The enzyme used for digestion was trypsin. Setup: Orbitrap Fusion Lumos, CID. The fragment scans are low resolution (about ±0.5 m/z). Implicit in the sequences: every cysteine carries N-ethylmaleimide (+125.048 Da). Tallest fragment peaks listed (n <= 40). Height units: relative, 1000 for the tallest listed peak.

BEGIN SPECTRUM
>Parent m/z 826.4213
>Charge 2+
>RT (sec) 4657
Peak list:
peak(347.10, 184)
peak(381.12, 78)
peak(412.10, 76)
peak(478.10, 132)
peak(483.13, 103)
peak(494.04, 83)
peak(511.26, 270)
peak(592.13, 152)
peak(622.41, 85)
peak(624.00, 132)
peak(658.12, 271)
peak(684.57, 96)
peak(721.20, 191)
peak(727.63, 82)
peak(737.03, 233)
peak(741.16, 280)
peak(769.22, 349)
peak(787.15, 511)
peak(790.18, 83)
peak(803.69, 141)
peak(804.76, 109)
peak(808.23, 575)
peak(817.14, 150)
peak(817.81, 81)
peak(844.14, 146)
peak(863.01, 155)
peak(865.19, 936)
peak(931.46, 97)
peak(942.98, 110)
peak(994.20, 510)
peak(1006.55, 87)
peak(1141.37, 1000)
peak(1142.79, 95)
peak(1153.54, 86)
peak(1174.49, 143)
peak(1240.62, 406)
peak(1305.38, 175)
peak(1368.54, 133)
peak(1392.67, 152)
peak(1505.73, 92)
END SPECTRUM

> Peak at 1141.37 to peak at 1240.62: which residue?
Measured gap 99.25 versus residue mass 99.07: a match to valine (V).

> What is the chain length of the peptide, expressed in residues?
It has 15 residues.

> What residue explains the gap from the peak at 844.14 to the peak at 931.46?
Between the peaks lies a gap of 87.32, matching serine (S), for which the residue mass is 87.03.

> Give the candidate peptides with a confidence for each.
  AVIQVFEGSENMSLK (confident, 99%)

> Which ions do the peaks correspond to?
m/z 347.10: y3
m/z 478.10: y4
m/z 592.13: y5
m/z 721.20: y6
m/z 808.23: y7
m/z 865.19: y8
m/z 994.20: y9
m/z 1141.37: y10
m/z 1240.62: y11
m/z 1368.54: y12
m/z 684.57: y12++
m/z 741.16: y13++
m/z 412.10: b4
m/z 511.26: b5
m/z 658.12: b6
m/z 787.15: b7
m/z 844.14: b8
m/z 931.46: b9
m/z 1174.49: b11
m/z 1305.38: b12
m/z 1392.67: b13
m/z 1505.73: b14
m/z 790.18: y7-H2O
m/z 494.04: b5-NH3
m/z 769.22: b7-H2O
m/z 483.13: a5
m/z 817.14: precursor-H2O++